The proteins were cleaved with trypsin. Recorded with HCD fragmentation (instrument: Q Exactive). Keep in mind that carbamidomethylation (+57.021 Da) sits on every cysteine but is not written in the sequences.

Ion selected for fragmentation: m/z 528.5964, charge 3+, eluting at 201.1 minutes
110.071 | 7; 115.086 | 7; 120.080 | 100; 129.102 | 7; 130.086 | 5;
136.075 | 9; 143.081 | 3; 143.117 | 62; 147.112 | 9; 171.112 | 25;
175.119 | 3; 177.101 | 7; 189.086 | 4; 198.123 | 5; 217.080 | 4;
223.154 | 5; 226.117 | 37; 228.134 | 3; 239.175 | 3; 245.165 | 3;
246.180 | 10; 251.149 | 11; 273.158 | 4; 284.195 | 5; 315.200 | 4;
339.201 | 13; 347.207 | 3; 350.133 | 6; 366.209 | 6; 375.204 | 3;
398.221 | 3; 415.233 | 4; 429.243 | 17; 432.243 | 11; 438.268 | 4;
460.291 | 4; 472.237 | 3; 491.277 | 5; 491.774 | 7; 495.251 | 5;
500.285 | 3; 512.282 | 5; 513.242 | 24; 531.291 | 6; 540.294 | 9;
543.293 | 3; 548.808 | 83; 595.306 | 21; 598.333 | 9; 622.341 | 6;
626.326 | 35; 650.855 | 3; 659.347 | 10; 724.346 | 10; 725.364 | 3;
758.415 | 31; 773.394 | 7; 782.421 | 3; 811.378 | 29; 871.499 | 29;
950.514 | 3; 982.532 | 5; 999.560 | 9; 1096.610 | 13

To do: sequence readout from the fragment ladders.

The neutral mass of the precursor (m/z 528.5964, 3+) is 1582.767 Da.

Start at 19.018 (water plus a proton) and follow the y series from the C-terminus:
y1 147.112: +128.094 = K
y2 246.180: +99.068 = V
y(n) 432.243: +186.063 = a gap, perhaps W, or A + D, or E + G
y(n) 595.306: +163.063 = Y
y(n) 724.346: +129.040 = E
y(n) 811.378: +87.032 = S
Whole peptide (MH+) minus the last y ion: 772.40 = an unread stretch

The b series goes from the N-terminus, and its starting value is a proton (1.007):
b2 251.149: +250.142 = a gap, perhaps H + L/I
b3 398.221: +147.072 = F
b4 513.242: +115.021 = D
b5 626.326: +113.084 = L/I
b6 773.394: +147.068 = F

Sequence with mass gaps: [gap 250.142]FDLFSEY[gap 186.063]VK. L stands for leucine or isoleucine, which have the same mass.

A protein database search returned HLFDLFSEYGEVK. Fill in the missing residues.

250.142: HL, 250.143 by calculation
186.063: GE, 186.064 by calculation
The whole peptide comes to 1582.767 Da, against 1582.767 measured.

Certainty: 99%
Matched peaks: F immonium = 120.080, b5 = 626.326, y7 = 811.378, b4 = 513.242, y5 = 595.306, b2 = 251.149, y4 = 432.243, y2 = 246.180, y6 = 724.346, a5 = 598.333, Y immonium = 136.075, y1 = 147.112, H immonium = 110.071, y1-H2O = 129.102, b6 = 773.394, int(EYG) = 350.133, y1-NH3 = 130.086, a2 = 223.154, b3 = 398.221